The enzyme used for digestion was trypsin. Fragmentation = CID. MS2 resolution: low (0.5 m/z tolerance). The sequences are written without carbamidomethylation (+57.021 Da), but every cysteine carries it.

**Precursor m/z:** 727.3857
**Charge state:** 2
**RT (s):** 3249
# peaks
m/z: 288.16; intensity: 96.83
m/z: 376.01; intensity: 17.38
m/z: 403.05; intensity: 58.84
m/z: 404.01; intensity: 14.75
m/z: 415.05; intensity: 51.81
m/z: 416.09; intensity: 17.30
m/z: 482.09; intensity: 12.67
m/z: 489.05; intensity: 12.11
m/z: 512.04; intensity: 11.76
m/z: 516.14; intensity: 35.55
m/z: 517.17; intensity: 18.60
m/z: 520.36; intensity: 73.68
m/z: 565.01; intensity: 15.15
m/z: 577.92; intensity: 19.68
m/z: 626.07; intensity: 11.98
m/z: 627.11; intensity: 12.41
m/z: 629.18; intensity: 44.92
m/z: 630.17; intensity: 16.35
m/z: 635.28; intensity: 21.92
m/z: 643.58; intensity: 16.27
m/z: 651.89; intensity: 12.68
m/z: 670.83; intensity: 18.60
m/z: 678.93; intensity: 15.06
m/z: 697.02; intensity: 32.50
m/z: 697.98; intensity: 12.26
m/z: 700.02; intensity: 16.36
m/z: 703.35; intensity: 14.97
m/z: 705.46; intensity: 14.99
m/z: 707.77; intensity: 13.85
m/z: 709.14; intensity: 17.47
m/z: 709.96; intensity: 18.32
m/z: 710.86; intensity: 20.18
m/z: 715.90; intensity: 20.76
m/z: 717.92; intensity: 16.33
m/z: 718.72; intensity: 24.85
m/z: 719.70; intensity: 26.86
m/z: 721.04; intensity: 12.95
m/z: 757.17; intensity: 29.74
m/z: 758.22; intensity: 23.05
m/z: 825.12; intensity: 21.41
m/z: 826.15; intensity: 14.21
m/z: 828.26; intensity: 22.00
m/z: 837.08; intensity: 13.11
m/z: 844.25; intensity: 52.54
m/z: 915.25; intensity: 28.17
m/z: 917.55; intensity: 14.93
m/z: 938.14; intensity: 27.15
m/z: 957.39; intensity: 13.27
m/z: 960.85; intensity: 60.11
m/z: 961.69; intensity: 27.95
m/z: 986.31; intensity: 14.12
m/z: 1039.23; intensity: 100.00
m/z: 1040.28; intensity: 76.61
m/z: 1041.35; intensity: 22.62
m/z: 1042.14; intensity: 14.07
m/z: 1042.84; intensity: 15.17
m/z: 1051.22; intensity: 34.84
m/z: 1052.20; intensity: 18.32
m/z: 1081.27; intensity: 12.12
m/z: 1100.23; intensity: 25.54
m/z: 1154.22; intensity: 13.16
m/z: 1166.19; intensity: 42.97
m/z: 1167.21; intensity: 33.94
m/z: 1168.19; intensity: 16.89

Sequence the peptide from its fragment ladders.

With a charge of 2+, the precursor at m/z 727.3857 amounts to 1452.757 Da as a neutral molecule.

y ladder as read from the C-terminus, with water plus a proton (19.018) as the base:
y2 288.16: +269.14 = maybe L/I + R; order not shown
y3 403.05: +114.89 = D
y4 516.14: +113.09 = L/I
y5 629.18: +113.04 = L/I
y6 757.17: +127.99 = K/Q
y7 828.26: +71.09 = A
y9 1039.23: +210.97 = maybe N + P; order not shown
y10 1154.22: +114.99 = D
Subtracting the last y ion from MH+: 299.54 = maybe L/I + W; order not shown

Reading from the N-terminal end, the b series starts at a proton (1.007):
b ion 415.05: +414.04 = a gap (residues unknown)
b ion 512.04: +96.99 = P
b ion 626.07: +114.03 = N
b ion 697.02: +70.95 = A
b ion 825.12: +128.10 = K/Q
b ion 938.14: +113.02 = L/I
b ion 1051.22: +113.08 = L/I
b ion 1166.19: +114.97 = D
Mass difference, last b ion to MH+ minus H2O: 269.56 = maybe L/I + R; order not shown

That gives {299.54}DPNA(K/Q)LLD{269.14}; these steps do not settle the rest. Any L could be I.

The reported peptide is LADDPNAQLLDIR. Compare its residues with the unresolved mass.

The gap of 299.54 is LAD, calculated 299.148.
The gap of 269.14 is IR, calculated 269.185.
The whole peptide comes to 1452.757 Da, against 1452.757 measured.

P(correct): 99%
Ions assigned:
288.16	y2
403.05	y3
516.14	y4
629.18	y5
757.17	y6
828.26	y7
1039.23	y9
520.36	y9++
1154.22	y10
635.28	y11++
670.83	y12++
415.05	b4
512.04	b5
626.07	b6
697.02	b7
825.12	b8
938.14	b9
1051.22	b10
1166.19	b11
404.01	y3 isotope
416.09	b4 isotope
630.17	y5 isotope
697.98	b7 isotope
826.15	b8 isotope
1040.28	y9 isotope
1052.20	b10 isotope
1167.21	b11 isotope